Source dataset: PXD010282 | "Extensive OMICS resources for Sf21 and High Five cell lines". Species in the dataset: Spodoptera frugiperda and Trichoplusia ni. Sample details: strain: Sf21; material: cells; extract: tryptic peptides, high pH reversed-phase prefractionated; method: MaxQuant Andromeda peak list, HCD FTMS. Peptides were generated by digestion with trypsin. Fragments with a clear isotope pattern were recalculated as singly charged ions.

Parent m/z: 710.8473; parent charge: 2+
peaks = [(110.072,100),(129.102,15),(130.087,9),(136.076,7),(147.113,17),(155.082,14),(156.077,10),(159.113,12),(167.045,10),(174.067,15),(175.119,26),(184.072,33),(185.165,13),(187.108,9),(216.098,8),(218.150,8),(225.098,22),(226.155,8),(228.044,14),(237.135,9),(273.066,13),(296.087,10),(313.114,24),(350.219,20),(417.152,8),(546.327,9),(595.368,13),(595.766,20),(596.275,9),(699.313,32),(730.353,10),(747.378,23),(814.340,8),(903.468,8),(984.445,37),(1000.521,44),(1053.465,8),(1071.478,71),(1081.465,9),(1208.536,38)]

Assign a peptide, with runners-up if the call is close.
IVHSGLDYTMER, 99%

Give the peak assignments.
{"y1": 175.119, "y5": 699.313, "y6": 814.340, "y8": 984.445, "y9": 1071.478, "y10": 1208.536, "b3": 350.219, "y9-H2O": 1053.465, "y10-H2O++": 595.766, "a2": 185.165, "internal-HS": 225.098, "internal-VH": 237.135, "imm. H": 110.072, "imm. Y": 136.076}